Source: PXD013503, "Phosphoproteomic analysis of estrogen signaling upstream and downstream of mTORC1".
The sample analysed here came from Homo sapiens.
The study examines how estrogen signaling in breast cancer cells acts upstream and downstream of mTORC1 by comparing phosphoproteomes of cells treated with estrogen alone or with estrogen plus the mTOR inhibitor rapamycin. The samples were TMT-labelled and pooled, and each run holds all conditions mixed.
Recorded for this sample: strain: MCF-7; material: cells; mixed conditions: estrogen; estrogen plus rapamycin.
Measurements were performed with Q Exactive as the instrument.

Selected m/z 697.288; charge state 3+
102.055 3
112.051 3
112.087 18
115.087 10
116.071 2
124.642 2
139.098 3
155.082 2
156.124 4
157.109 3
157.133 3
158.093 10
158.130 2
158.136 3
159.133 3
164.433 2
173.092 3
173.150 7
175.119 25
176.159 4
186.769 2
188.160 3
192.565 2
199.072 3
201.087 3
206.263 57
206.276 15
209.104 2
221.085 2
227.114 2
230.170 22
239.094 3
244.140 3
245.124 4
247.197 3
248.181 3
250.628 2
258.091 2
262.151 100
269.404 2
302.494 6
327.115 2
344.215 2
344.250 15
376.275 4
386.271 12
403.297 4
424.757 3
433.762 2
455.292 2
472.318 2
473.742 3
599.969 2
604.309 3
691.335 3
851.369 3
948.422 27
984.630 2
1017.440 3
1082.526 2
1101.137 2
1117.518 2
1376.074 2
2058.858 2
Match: (tmt)-RS(ph)RS(ph)VS(ph)PC(cam)SNVESR, probability 99%
PTMs: a TMT 6/10/11-plex tag on the N-terminus, phosphorylation on S2, phosphorylation on S4, phosphorylation on S6 and carbamidomethylation on C8
Molecular formula: C70[13C]4H132N26[15N]O35P3S
Monoisotopic mass: 2088.8417 Da
Intensity explained: 53%
Bonds covered: 7 of 13
From protein: Serine/arginine repetitive matrix protein 2 (SRRM2, Q9UQ35)
Location: 949-962
Protein's organism: Homo sapiens
Observed mass: 2088.842 Da
Identified fragments:
262.15: y2
948.42: y8
175.12: y1
230.17: cleaved tag
112.09: immonium R-NH3
386.27: b1
158.09: y1-NH3
245.12: y2-NH3
157.11: y1-H2O
851.37: y7
604.31: y5
1017.44: y9-H3PO4
691.34: y6
102.06: immonium E
244.14: y2-H2O
258.09: int. PC(cam)
455.29: b2-H3PO4